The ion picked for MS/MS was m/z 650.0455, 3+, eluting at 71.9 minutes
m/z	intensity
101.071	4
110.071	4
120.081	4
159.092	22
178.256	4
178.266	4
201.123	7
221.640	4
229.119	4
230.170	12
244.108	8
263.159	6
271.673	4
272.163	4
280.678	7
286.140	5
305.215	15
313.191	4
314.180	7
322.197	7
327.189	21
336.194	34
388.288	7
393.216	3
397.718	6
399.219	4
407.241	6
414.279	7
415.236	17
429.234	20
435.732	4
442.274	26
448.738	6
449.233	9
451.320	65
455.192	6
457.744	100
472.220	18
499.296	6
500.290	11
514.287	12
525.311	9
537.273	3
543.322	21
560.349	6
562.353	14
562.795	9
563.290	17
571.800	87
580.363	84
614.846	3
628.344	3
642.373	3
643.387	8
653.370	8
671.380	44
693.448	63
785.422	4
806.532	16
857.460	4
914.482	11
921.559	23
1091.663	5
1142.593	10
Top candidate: (+304.21)-HTQWGIDILEK(+304.21), very strong, 99%
Mods: a TMTpro tag on the N-terminus and a TMTpro tag on K11
Precursor error: +3.7 ppm
Explained intensity: 85%
Bond coverage: 10 of 10
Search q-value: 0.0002
Species: Mus musculus
Stretches of unproven order: none
Assigned peaks: 101.07 = Q immonium, 110.07 = H immonium, 159.09 = W immonium, 201.12 = internal-ID-28, 221.64 = b1(2+), 229.12 = internal-ID, 244.11 = internal-WG, 263.16 = b2-18(2+), 272.16 = b2(2+), 286.14 = internal-GID, 305.22 = intact tag, 327.19 = b3-18(2+), 336.19 = b3(2+), 414.28 = a1, 429.23 = b4(2+), 442.27 = b1, 448.74 = b5-18(2+), 449.23 = b5-17(2+), 451.32 = y1, 457.74 = b5(2+), 472.22 = internal-WGID, 514.29 = b6(2+), 525.31 = b2-18, 543.32 = b2, 562.35 = y2-18, 562.80 = b7-18(2+), 563.29 = b7-17(2+), 571.80 = b7(2+), 580.36 = y2, 628.34 = b8(2+), 643.39 = a3, 653.37 = b3-18, 671.38 = b3, 693.45 = y3, 806.53 = y4, 857.46 = b4, 914.48 = b5, 921.56 = y5, 1091.66 = y7, 1142.59 = b7

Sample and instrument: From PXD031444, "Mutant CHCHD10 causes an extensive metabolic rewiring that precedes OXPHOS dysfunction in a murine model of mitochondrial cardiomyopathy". Organism of origin: Mus musculus. Recorded for this sample: material: heart. The enzyme used for digestion was trypsin. Fragment spectra were generated by HCD and measured on Orbitrap Fusion Lumos.